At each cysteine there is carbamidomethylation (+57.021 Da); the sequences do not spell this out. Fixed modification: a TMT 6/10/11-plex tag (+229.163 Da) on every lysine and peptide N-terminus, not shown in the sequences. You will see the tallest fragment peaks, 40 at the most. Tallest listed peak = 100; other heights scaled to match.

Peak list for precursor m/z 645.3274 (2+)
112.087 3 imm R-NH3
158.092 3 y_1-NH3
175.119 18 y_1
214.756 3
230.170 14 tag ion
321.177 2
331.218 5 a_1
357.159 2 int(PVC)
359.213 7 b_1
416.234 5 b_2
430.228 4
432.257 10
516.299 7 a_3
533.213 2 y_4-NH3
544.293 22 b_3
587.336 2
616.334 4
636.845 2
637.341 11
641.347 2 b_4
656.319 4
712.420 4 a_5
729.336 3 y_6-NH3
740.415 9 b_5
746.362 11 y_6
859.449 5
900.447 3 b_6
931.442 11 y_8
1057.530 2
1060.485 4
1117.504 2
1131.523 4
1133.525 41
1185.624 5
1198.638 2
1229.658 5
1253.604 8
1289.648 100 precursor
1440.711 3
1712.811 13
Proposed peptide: EGQPVCSQR (near certain, 99%)
Modifications: only the fixed ones | Formula: C49[13C]4H89N16[15N]O18S | Calculated monoisotopic mass: 1288.6397 Da | Cleavages seen: 7 of 8 | Protein: Integrin beta-3 (ITGB3, P05106) | Protein's organism: Homo sapiens

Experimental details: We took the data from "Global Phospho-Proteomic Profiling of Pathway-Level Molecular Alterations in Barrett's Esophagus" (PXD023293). The sample material stems from Homo sapiens. The protease used was trypsin. Source instrument: Q Exactive HF-X. Fragments with a clear isotope pattern were recalculated as singly charged ions.